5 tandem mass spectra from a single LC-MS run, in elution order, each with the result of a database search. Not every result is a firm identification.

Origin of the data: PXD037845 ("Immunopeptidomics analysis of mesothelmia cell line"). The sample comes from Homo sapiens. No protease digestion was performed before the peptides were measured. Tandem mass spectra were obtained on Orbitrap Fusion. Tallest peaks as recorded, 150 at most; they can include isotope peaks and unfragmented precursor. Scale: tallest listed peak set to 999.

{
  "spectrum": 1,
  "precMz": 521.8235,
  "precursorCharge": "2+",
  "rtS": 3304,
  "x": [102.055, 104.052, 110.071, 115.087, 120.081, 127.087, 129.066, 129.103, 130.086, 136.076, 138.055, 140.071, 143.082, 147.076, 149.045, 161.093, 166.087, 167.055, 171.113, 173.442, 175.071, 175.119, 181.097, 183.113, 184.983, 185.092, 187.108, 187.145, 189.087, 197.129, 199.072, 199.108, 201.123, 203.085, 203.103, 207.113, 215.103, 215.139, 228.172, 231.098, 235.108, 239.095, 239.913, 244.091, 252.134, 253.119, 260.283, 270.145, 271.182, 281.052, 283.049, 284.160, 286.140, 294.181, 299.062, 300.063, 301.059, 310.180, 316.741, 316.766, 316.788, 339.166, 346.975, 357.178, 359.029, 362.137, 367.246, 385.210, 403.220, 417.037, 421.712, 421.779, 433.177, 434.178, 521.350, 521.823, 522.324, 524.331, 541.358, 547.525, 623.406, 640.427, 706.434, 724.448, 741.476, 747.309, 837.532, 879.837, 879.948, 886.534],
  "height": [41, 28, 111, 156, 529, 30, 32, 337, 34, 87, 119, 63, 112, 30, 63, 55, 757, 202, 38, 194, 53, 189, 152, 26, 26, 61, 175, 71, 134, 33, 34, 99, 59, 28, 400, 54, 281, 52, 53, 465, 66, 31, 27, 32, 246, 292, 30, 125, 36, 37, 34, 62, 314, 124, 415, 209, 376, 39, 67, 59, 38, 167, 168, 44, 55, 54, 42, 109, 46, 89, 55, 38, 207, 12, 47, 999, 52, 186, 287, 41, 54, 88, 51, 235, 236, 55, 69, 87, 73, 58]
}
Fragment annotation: 175.119 (y1+), 541.358 (y4+), 271.182 (y4++), 640.427 (y5+), 741.476 (y6+), 189.087 (b2+), 403.220 (b4+), 524.331 (y4-NH3+), 623.406 (y5-NH3+), 724.448 (y6-NH3+), 837.532 (y7-NH3+), 284.160 (b3-H2O+), 385.210 (b4-H2O+), 161.093 (a2+), 521.823 (precursor++), 522.324 (precursor++ iso1)
Best match: STITVPLRR (0.95)
Monoisotopic mass: 1041.6295 Da; Cleavages seen: 5 of 8

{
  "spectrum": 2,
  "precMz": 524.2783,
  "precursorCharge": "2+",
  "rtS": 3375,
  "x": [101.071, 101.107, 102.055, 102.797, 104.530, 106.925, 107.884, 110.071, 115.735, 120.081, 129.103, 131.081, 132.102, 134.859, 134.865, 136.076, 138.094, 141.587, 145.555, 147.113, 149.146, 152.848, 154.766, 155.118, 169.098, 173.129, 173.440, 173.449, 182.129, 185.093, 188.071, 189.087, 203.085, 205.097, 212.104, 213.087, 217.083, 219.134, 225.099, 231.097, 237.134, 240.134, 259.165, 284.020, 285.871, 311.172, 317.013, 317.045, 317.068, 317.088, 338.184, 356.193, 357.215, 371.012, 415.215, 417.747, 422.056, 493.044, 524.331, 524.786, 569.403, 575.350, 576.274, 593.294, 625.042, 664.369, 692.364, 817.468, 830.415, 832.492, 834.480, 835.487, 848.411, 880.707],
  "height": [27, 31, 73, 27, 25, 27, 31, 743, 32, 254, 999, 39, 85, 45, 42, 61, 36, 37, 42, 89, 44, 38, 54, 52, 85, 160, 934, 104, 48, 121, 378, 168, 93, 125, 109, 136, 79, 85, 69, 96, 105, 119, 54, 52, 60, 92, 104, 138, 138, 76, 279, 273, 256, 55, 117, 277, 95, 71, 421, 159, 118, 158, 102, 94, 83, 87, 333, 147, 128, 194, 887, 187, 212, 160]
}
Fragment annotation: 132.102 (y1+), 219.134 (y2+), 356.193 (y3+), 848.411 (y7+), 593.294 (b5+), 692.364 (b6+), 415.215 (b7++), 338.184 (y3-H2O+), 182.129 (b2-H2O+), 576.274 (b5-NH3+), 101.107 (a1+), 664.369 (a6+), 102.055 (imm(E)), 110.071 (imm(H)), 136.076 (imm(Y))
Best match: KATEYVHSL (0.90)
Monoisotopic mass: 1046.5397 Da; Cleavages seen: 5 of 8

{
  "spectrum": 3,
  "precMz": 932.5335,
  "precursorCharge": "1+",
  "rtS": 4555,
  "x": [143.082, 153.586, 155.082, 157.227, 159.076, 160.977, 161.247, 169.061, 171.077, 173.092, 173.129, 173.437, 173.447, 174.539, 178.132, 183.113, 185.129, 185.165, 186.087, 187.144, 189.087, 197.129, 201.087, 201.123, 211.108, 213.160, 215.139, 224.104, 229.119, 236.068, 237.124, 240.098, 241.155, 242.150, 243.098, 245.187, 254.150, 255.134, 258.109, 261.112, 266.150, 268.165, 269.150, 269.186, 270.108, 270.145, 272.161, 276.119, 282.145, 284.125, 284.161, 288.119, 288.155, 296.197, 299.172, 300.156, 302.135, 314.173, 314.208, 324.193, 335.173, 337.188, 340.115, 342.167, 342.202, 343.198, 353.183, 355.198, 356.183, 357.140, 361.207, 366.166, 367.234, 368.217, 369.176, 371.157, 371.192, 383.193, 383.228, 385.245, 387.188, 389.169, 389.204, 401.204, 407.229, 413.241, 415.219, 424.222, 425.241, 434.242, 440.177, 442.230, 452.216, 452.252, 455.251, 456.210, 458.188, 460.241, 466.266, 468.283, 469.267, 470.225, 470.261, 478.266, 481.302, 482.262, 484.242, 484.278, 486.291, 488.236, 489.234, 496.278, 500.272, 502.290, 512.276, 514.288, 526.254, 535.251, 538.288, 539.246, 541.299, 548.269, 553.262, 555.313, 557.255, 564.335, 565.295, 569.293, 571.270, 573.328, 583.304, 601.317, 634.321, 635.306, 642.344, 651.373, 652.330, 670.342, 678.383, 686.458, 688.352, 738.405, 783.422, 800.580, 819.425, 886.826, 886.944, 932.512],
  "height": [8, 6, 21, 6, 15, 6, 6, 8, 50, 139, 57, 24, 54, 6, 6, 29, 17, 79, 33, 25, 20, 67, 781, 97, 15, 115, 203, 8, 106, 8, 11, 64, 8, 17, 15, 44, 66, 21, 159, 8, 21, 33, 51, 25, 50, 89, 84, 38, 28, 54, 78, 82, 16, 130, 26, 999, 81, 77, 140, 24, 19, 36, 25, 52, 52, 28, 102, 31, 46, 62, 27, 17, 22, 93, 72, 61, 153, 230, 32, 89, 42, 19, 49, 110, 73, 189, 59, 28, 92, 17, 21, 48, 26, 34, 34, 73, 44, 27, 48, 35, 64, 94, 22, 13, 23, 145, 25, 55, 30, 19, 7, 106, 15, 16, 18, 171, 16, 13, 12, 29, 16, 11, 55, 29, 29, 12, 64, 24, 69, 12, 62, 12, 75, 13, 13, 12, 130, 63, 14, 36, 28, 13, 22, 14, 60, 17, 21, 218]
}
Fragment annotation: 245.187 (y2+), 201.087 (b2+), 300.156 (b3+), 413.241 (b4+), 514.288 (b5+), 601.317 (b6+), 688.352 (b7+), 314.208 (y3-H2O+), 502.290 (y5-H2O+), 496.278 (b5-H2O+), 583.304 (b6-H2O+), 670.342 (b7-H2O+), 783.422 (b8-H2O+), 173.092 (a2+), 272.161 (a3+), 385.245 (a4+), 486.291 (a5+), 573.328 (a6+), 258.109 (TSS-H2O internal), 270.145 (SSL-H2O internal), 276.119 (TSS internal), 288.155 (SSL internal), 324.193 (EVL-H2O internal), 342.202 (EVL internal), 389.204 (LTSS internal)
Best match: AEVLTSSLI (0.75); else AISELSSLL (0.10)

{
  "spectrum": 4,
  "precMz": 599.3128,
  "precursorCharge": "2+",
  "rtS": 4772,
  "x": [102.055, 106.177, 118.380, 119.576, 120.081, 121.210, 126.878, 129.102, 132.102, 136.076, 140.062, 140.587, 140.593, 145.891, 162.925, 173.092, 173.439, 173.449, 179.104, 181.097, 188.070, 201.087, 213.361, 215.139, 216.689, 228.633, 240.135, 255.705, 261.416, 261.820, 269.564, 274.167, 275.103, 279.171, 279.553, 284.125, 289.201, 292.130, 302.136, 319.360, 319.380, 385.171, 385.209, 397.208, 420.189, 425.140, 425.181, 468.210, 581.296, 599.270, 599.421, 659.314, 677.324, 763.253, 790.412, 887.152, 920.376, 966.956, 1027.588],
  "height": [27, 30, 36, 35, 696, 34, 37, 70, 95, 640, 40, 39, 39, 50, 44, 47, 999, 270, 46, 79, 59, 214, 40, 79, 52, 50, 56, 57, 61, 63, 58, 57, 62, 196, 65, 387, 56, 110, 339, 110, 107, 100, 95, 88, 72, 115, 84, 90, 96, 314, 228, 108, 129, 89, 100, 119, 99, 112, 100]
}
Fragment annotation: 132.102 (y1+), 279.171 (y2+), 292.130 (b2+), 420.189 (b3+), 677.324 (b5+), 790.412 (b6+), 275.103 (b2-NH3+), 659.314 (b5-H2O+), 102.055 (imm(E)), 120.081 (imm(F)), 136.076 (imm(Y))
Best match: YQQKEIEFL (0.90)
Monoisotopic mass: 1196.6077 Da; Cleavages seen: 6 of 8

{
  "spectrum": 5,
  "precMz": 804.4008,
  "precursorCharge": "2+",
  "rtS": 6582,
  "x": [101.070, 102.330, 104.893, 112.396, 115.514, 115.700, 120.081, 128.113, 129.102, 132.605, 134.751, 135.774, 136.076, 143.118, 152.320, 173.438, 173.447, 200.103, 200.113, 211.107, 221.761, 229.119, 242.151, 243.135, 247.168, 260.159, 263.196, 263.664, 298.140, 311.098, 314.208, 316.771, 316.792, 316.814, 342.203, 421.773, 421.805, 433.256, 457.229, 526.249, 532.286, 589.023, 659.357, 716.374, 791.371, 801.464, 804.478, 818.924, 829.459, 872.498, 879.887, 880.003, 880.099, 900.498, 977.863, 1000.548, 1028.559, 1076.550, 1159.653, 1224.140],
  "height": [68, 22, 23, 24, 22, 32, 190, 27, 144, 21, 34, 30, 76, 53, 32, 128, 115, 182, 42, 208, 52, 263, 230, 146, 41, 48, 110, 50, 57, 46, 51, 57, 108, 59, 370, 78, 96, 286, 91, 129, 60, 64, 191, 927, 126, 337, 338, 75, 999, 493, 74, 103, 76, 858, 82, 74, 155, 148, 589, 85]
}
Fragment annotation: no ion series assigned
Best match: unknown